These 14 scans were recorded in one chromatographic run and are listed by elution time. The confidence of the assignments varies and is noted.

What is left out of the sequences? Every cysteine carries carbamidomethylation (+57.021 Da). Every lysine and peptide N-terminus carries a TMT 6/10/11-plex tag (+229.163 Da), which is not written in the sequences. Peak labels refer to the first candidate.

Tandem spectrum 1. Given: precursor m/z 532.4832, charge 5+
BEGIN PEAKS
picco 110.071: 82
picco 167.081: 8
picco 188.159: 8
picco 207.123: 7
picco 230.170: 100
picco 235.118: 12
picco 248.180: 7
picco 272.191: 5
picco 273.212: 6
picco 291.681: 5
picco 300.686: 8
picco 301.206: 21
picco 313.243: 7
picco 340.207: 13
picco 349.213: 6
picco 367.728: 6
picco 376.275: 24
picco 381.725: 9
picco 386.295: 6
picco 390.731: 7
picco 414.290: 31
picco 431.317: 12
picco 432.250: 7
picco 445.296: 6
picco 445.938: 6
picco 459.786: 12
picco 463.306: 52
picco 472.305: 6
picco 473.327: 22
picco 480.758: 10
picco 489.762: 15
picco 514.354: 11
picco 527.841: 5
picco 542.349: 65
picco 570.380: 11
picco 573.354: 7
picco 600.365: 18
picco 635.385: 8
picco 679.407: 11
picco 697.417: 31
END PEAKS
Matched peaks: y1 = 376.275, y2 = 463.306, y3 = 600.365, y3++ = 300.686, y4 = 697.417, y4++ = 349.213, y5++ = 527.841, y7++ = 635.385, b1 = 301.206, b2 = 414.290, b3 = 542.349, b4 = 679.407, b4++ = 340.207, b5++ = 390.731, y2-H2O = 445.296, y3-H2O++ = 291.681, b5-H2O++ = 381.725, b7-H3PO4++ = 489.762, a1 = 273.212, a2 = 386.295, a3 = 514.354, PH-CO internal = 207.123, PH internal = 235.118, NK internal = 472.305, TNK internal = 573.354, H immonium = 110.071, tag ion = 230.170
Putative peptide: ALQHTES(+79.97)PSETNKPHSK [strong]; else ALQHT(+79.97)ESPSETNKPHSK [very weak]
Too few site-determining ions to place the modification firmly.
Modifications: phosphorylation on S7; Precursor mass error: +0.5 ppm; Intensity explained: 82%; Measured neutral mass: 2657.380 Da

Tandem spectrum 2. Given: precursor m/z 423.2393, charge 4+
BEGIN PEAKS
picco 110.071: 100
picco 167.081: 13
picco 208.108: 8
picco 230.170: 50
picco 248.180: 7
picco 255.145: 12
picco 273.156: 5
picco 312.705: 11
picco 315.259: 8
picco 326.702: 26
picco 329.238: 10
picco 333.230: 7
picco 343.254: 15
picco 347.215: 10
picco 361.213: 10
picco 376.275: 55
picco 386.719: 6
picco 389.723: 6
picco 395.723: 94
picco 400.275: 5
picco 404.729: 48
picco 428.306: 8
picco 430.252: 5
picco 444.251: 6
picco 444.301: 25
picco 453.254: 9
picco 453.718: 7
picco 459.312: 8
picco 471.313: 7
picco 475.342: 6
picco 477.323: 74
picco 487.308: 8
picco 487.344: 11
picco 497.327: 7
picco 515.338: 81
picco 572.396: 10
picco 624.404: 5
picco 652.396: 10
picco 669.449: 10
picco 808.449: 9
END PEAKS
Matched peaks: y1 = 376.275, y2 = 477.323, b1 = 343.254, b2 = 444.301, b3 = 515.338, b4 = 652.396, b4++ = 326.702, b6++ = 453.718, y2-H2O = 459.312, y3-H2O = 572.396, y4-H2O = 669.449, b3-H2O = 497.327, b5-H3PO4++ = 361.213, b6-H3PO4 = 808.449, b6-H3PO4++ = 404.729, b7-H3PO4++ = 453.254, a1 = 315.259, a3 = 487.344, a4 = 624.404, H immonium = 110.071, tag ion = 230.170
Putative peptide: ITAHS(+79.97)SPPLTK [weak]; else ITAHSS(+79.97)PPLTK [weak]
Too few site-determining ions to place the modification firmly.
Measured neutral mass: 1688.928 Da

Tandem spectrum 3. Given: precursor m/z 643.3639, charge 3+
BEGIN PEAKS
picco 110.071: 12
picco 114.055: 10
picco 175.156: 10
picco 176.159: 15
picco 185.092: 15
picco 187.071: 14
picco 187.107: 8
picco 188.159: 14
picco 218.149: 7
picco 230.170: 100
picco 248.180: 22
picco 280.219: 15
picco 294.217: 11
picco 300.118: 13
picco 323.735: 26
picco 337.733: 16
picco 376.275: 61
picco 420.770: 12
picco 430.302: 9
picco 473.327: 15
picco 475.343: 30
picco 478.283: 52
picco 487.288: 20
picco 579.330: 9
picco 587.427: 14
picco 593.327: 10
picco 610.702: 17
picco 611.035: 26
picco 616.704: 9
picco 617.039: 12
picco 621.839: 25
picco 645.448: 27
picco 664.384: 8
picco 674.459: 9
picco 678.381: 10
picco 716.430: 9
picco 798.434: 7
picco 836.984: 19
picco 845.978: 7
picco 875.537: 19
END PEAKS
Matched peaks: y1 = 376.275, y2 = 475.343, y4 = 645.448, y6 = 875.537, b1 = 587.427, b1++ = 294.217, b2 = 674.459, b2++ = 337.733, b4-H3PO4++ = 420.770, b5-H3PO4++ = 478.283, b7-H3PO4++ = 593.327, b8-H3PO4++ = 621.839, b9-H3PO4++ = 678.381, p-H3PO4+++ = 610.702, SP internal = 185.092, EG internal = 187.071, tag ion = 230.170, p-H3PO4+++ iso1 = 611.035
Putative peptide: KSPS(+79.97)DTEGLVK [very strong]
Modifications: phosphorylation on S4; Precursor mass error: +3.3 ppm; Intensity explained: 63%; Measured neutral mass: 1927.070 Da

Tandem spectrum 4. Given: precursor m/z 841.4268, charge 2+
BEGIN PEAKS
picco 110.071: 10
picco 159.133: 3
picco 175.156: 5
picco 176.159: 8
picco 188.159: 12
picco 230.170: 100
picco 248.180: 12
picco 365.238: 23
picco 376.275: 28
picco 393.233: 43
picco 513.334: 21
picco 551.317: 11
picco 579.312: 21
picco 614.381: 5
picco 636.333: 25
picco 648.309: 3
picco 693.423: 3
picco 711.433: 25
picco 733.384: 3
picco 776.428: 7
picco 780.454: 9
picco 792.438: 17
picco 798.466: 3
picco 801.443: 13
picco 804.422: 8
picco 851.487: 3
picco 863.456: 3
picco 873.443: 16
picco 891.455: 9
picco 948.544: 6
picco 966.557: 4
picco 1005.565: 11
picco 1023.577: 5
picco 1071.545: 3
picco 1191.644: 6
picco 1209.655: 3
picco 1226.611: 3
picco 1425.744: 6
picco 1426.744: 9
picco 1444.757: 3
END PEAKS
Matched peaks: y1 = 376.275, y2 = 513.334, y3 = 614.381, y4 = 711.433, b1 = 393.233, b2 = 579.312, b3 = 636.333, b4 = 733.384, b5 = 804.422, y4-H2O = 693.423, y5-H3PO4 = 780.454, y6-H3PO4 = 851.487, y7-H3PO4 = 948.544, y8-H3PO4 = 1005.565, y9-H3PO4 = 1191.644, b6-H3PO4 = 873.443, b8-H3PO4 = 1071.545, a1 = 365.238, a2 = 551.317, a5 = 776.428, p-H3PO4++ = 792.438, H immonium = 110.071, tag ion = 230.170
Putative peptide: YWGPAS(+79.97)PTHK [very strong]
Modifications: phosphorylation on S6; Precursor mass error: -2.4 ppm; Intensity explained: 80%; Measured neutral mass: 1680.839 Da

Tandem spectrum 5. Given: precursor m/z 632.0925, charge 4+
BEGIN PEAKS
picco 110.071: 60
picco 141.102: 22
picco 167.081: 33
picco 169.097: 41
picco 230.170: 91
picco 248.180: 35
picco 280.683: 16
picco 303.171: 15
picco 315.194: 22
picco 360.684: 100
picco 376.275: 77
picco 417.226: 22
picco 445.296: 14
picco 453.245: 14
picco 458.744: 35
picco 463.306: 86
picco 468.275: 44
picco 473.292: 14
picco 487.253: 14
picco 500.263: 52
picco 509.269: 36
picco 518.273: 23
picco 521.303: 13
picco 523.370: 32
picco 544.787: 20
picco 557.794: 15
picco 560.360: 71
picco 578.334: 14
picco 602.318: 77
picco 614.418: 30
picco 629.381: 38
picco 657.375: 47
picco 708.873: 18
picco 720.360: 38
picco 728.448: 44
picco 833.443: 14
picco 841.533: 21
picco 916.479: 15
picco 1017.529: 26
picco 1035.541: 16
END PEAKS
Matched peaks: y1 = 376.275, y2 = 463.306, y3 = 560.360, y3++ = 280.683, b2 = 468.275, b3++ = 303.171, b4 = 720.360, b4++ = 360.684, b5 = 833.443, b5++ = 417.226, b7 = 1035.541, b7++ = 518.273, b9++ = 602.318, b12++ = 708.873, y2-H2O = 445.296, y4-H3PO4 = 629.381, y4-H3PO4++ = 315.194, y5-H3PO4 = 728.448, y6-H3PO4 = 841.533, b6-H2O = 916.479, b6-H2O++ = 458.744, b7-H2O = 1017.529, b7-H2O++ = 509.269, b8-H2O++ = 557.794, PA-CO internal = 141.102, PA internal = 169.097, PAVGGA internal = 453.245, H immonium = 110.071, tag ion = 230.170
Putative peptide: THHDLTTPAVGGAVLVS(+79.97)PSK [very strong]
Modifications: phosphorylation on S17; Precursor mass error: -1.9 ppm; Intensity explained: 78%; Measured neutral mass: 2524.341 Da

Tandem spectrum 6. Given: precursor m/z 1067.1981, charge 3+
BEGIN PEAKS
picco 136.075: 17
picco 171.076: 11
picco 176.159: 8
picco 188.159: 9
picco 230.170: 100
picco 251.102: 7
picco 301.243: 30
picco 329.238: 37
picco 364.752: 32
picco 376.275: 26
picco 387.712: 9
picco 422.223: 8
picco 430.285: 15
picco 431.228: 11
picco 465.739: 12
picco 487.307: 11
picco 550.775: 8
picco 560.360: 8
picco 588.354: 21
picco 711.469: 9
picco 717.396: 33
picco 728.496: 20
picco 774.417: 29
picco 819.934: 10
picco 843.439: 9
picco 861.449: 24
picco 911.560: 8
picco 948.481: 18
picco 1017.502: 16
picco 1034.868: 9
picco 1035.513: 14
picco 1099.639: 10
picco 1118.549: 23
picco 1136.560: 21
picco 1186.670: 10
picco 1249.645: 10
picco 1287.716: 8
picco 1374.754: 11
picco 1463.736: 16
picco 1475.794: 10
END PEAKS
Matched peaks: y1 = 376.275, y4 = 728.496, y4++ = 364.752, b1 = 329.238, b2 = 430.285, b3 = 487.307, b4 = 588.354, b5 = 717.396, b6 = 774.417, b7 = 861.449, b8 = 948.481, b9 = 1035.513, b10 = 1136.560, b11 = 1249.645, b13 = 1463.736, y4-NH3 = 711.469, y7-H3PO4 = 911.560, y9-H3PO4 = 1099.639, y10-H3PO4 = 1186.670, y11-H3PO4 = 1287.716, y12-H3PO4 = 1374.754, y13-H3PO4 = 1475.794, y14-H3PO4++ = 819.934, b7-H2O = 843.439, b9-H2O = 1017.502, b10-H2O = 1118.549, a1 = 301.243, a4 = 560.360, Y immonium = 136.075, tag ion = 230.170
Putative peptide: VTGTEGSSSTLVDYTSTSSTGGS(+79.97)PVRK [very strong]
Modifications: phosphorylation on S23; Precursor mass error: +0.8 ppm; Intensity explained: 87%; Measured neutral mass: 3198.572 Da

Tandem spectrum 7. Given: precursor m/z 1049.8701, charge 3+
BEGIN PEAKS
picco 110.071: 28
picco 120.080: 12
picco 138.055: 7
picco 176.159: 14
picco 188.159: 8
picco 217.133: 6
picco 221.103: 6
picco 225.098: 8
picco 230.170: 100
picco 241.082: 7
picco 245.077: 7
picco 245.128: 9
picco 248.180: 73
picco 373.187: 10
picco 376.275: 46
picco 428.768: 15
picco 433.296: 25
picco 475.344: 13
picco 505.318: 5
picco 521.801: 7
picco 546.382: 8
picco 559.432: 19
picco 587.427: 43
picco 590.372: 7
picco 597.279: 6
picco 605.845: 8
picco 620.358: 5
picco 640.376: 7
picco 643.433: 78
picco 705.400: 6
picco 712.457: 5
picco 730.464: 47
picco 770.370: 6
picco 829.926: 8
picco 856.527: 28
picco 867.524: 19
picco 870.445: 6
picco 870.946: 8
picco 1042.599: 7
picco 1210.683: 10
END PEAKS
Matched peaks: y1 = 376.275, y2 = 433.296, y3 = 546.382, y4 = 643.433, y5 = 730.464, y6 = 867.524, y9++ = 620.358, b1 = 587.427, b4 = 856.527, b4++ = 428.768, b6 = 1042.599, b6++ = 521.801, y5-H2O = 712.457, b8-H3PO4 = 1210.683, b8-H3PO4++ = 605.845, b13-H3PO4++ = 870.445, a1 = 559.432, PF-CO internal = 217.133, HS internal = 225.098, ED internal = 245.077, PF internal = 245.128, PFQ internal = 373.187, PFQHS internal = 597.279, H immonium = 110.071, F immonium = 120.080, tag ion = 230.170, b13-H3PO4++ iso1 = 870.946
Putative peptide: KPGDGEVS(+79.97)PSTEDAPFQHSPLGK [strong]
Modifications: phosphorylation on S8; Precursor mass error: -0.3 ppm; Intensity explained: 77%; Measured neutral mass: 3146.588 Da

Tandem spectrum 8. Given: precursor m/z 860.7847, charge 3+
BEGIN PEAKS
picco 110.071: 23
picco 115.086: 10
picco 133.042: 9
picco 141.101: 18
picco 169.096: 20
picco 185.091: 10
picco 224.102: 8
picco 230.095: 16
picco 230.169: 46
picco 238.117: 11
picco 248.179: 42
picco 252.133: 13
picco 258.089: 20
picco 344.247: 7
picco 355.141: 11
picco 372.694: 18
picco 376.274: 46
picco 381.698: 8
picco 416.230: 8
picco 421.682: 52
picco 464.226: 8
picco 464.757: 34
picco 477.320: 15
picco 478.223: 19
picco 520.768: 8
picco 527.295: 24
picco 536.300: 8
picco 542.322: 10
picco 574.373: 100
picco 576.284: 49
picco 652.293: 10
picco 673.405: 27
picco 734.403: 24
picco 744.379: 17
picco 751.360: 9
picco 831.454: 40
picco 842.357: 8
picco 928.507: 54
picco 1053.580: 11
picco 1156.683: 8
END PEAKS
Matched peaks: y1 = 376.274, y2 = 477.320, y3 = 574.373, y4 = 734.403, y5 = 831.454, y5++ = 416.230, y6 = 928.507, y6++ = 464.757, b5 = 842.357, b5++ = 421.682, b6++ = 478.223, b3-H3PO4 = 542.322, b5-H3PO4 = 744.379, b5-H3PO4++ = 372.694, b8-H3PO4++ = 536.300, b8-H2O++ = 576.284, PA-CO internal = 141.101, PA internal = 169.096, PC-CO internal = 230.095, PC internal = 258.089, PPC internal = 355.141, C(cam) immonium = 133.042, tag ion = 230.169
Putative peptide: RSS(+79.97)SDLITLPATTPPCPTK [weak]; else RS(+79.97)SSDLITLPATTPPCPTK [very weak]; else RSSS(+79.97)DLITLPATTPPCPTK [very weak]
Too few site-determining ions to place the modification firmly.
Measured neutral mass: 2579.332 Da

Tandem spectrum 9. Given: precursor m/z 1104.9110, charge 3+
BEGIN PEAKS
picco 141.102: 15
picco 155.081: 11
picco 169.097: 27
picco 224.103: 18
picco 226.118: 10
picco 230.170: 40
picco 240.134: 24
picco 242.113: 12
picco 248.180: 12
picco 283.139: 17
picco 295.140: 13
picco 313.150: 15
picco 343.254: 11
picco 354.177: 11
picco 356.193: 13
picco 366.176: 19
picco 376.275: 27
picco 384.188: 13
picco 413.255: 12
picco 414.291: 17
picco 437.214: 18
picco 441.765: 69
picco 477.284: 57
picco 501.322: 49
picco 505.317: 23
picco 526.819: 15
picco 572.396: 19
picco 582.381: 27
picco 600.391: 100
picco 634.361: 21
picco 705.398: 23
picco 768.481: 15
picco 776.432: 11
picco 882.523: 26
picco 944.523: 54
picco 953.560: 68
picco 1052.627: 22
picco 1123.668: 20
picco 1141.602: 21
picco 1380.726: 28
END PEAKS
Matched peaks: y1 = 376.275, y2 = 505.317, y3 = 634.361, y4 = 705.398, y5 = 776.432, y7 = 944.523, b1 = 343.254, b2 = 414.291, b3 = 501.322, b4 = 600.391, b6 = 768.481, b8 = 882.523, b9 = 953.560, b10 = 1052.627, b11 = 1123.668, y10-H3PO4 = 1141.602, y13-H3PO4 = 1380.726, b4-H2O = 582.381, a4 = 572.396, PA-CO internal = 141.102, PG internal = 155.081, PA internal = 169.097, PGS-H2O internal = 224.103, PAG internal = 226.118, AAP internal = 240.134, PGS internal = 242.113, PAGG internal = 283.139, APGS internal = 313.150, PAGGA internal = 354.177, PGSAA internal = 384.188, tag ion = 230.170
Putative peptide: LASVPAGGAVAVSAAPGSAAPAAGS(+79.97)APAAAEEK [very strong]
Modifications: phosphorylation on S25; Precursor mass error: -1.7 ppm; Intensity explained: 78%; Measured neutral mass: 3311.711 Da

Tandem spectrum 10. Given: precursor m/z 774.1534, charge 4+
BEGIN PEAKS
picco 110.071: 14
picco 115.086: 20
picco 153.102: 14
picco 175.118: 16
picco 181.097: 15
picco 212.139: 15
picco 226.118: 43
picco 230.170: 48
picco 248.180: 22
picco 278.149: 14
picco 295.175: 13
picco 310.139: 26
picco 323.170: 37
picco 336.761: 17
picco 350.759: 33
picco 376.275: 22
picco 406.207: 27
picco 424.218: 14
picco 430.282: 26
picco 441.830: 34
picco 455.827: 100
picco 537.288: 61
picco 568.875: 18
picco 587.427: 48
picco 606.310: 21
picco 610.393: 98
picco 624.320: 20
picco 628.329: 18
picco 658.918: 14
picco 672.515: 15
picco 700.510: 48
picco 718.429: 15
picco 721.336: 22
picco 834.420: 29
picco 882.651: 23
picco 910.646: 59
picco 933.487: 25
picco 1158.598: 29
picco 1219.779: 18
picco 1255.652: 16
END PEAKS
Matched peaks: y1 = 175.118, y4 = 537.288, b1 = 587.427, b2 = 700.510, b2++ = 350.759, b4 = 910.646, b4++ = 455.827, b6++ = 568.875, y5-H3PO4 = 606.310, y6-H3PO4 = 721.336, y7-H3PO4 = 834.420, y8-H3PO4 = 933.487, y10-H3PO4 = 1158.598, y11-H3PO4 = 1255.652, y11-H3PO4++ = 628.329, b7-H3PO4 = 1219.779, b7-H3PO4++ = 610.393, b8-H3PO4++ = 658.918, a2 = 672.515, a4 = 882.651, PQ internal = 226.118, PPQ internal = 323.170, PPQT internal = 424.218, H immonium = 110.071, tag ion = 230.170
Putative peptide: KIPIPET(+79.97)PPQTPPQVLDS(+79.97)PHQR [very strong]
Modifications: phosphorylation on T7 and phosphorylation on S18; Precursor mass error: -0.7 ppm; Intensity explained: 74%; Measured neutral mass: 3092.584 Da

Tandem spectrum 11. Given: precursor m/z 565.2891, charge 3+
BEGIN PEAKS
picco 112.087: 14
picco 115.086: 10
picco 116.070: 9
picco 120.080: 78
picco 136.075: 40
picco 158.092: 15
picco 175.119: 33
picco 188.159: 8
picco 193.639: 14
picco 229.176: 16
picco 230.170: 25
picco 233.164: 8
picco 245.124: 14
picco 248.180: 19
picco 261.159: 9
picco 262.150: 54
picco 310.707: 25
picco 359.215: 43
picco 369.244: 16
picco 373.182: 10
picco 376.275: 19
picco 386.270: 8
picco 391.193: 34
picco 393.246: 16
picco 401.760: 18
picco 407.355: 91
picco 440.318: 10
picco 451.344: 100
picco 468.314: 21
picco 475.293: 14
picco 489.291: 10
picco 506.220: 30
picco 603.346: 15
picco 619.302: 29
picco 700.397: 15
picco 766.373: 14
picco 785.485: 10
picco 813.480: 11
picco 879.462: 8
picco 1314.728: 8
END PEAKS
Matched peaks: y1 = 175.119, y2 = 262.150, y3 = 391.193, y4 = 506.220, y5 = 619.302, y6 = 766.373, y7 = 879.462, b1 = 386.270, b1++ = 193.639, y1-NH3 = 158.092, y2-NH3 = 245.124, y3-H2O = 373.182, b2-NH3 = 468.314, b4-H3PO4++ = 359.215, b6-H3PO4++ = 489.291, b8-H3PO4++ = 603.346, LF-CO internal = 233.164, LF internal = 261.159, R-NH3 immonium = 112.087, F immonium = 120.080, Y immonium = 136.075, tag ion = 230.170
Putative peptide: RVYS(+79.97)LFLDESR [very strong]
Modifications: phosphorylation on S4; Precursor mass error: +0.9 ppm; Intensity explained: 56%; Measured neutral mass: 1692.845 Da

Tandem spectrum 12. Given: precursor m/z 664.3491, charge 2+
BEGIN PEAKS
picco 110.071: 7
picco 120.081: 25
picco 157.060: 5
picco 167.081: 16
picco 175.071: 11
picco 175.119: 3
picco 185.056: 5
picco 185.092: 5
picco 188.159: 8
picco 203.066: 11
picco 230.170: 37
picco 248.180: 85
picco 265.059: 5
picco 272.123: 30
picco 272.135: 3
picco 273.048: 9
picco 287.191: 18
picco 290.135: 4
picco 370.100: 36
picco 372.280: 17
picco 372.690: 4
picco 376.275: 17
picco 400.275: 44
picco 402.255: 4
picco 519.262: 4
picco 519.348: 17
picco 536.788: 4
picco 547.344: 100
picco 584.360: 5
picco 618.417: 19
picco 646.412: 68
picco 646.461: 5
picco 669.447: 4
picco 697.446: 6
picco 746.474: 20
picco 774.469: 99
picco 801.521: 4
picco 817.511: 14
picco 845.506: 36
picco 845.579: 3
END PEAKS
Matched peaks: y2 = 273.048, y3 = 370.100, b1 = 287.191, b2 = 400.275, b3 = 547.344, b4 = 646.412, b5 = 774.469, b6 = 845.506, y2-H3PO4 = 175.071, y3-H3PO4 = 272.123, a2 = 372.280, a3 = 519.348, a4 = 618.417, a5 = 746.474, a6 = 817.511, PS(+79.97) internal = 265.059, F immonium = 120.081, tag ion = 230.170
Putative peptide: GLFVQALPS(+79.97)S [moderate]; else GLFVQALPSS(+79.97) [very weak]
Too few site-determining ions to place the modification firmly.
Measured neutral mass: 1326.684 Da

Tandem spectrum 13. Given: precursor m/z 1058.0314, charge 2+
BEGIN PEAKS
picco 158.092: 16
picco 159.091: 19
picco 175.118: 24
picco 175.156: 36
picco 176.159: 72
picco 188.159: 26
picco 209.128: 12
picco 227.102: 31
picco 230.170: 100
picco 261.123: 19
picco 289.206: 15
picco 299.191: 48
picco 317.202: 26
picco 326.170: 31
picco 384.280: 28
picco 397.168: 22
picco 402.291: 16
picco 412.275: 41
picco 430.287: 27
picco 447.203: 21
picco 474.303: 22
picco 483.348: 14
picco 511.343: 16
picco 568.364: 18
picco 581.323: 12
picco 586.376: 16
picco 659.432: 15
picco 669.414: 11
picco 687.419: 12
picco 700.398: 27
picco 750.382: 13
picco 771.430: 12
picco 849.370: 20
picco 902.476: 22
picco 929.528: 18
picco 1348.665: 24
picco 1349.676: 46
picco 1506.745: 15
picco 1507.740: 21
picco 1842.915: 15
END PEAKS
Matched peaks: y1 = 175.118, y4 = 474.303, y6 = 700.398, y7 = 771.430, y8 = 902.476, y11 = 1348.665, y13 = 1506.745, b1 = 397.168, y1-NH3 = 158.092, b2-H3PO4 = 412.275, b3-H3PO4 = 511.343, b4-H3PO4 = 568.364, b5-H3PO4 = 669.414, b7-H3PO4 = 929.528, a3 = 581.323, PEV internal = 326.170, PYW internal = 447.203, W immonium = 159.091, tag ion = 230.170, y13 iso1 = 1507.740
Putative peptide: S(+79.97)LVGTPYWMAPEVISR [very strong]
Modifications: phosphorylation on S1; Precursor mass error: +0.4 ppm; Intensity explained: 49%; Measured neutral mass: 2114.048 Da

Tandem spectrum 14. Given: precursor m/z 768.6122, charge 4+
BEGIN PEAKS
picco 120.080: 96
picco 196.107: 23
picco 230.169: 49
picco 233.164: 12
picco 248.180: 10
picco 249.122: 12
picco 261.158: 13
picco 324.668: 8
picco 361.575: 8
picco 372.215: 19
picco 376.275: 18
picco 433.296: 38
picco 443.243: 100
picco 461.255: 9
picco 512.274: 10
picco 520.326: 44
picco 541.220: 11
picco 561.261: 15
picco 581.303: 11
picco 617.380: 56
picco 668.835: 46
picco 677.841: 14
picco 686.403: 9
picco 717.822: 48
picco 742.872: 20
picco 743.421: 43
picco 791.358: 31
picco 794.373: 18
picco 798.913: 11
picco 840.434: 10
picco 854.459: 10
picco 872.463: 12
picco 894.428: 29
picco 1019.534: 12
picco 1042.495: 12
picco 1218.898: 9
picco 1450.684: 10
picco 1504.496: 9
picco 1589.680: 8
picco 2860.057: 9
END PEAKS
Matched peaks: y1 = 376.275, y2 = 433.296, y3 = 520.326, y4 = 617.380, b3 = 541.220, b5 = 794.373, b8++ = 561.261, b11++ = 717.822, b12++ = 791.358, y5-H3PO4 = 686.403, y6-H3PO4 = 743.421, y6-H3PO4++ = 372.215, y7-H3PO4 = 872.463, y8-H3PO4 = 1019.534, b3-H3PO4 = 443.243, b8-H3PO4++ = 512.274, b11-H3PO4++ = 668.835, b13-H3PO4++ = 798.913, b16-H2O++ = 1042.495, FL-CO internal = 233.164, FL internal = 261.158, PRPTE internal = 581.303, F immonium = 120.080, tag ion = 230.169
Putative peptide: SGS(+79.97)PRPTEPTDFLM(+15.99)LFEGS(+79.97)PSGK [strong]; else S(+79.97)GSPRPTEPTDFLM(+15.99)LFEGS(+79.97)PSGK [very weak]
Too few site-determining ions to place the modification firmly.
Modifications: phosphorylation on S3, oxidation on M14 and phosphorylation on S19; Precursor mass error: +1.0 ppm; Intensity explained: 79%; Measured neutral mass: 3070.420 Da

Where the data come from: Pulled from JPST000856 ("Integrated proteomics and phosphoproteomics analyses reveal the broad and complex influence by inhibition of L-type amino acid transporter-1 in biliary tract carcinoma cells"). Organism(s): Homo sapiens. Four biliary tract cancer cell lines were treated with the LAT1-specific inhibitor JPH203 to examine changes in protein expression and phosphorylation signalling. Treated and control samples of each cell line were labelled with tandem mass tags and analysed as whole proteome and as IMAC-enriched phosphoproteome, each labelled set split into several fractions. Recorded for this sample: strain: KKU-213; material: biliary tract cancer cells; extract: IMAC phosphopeptide enrichment. Digestion of the proteins employed trypsin. Acquisition instrument: Q Exactive.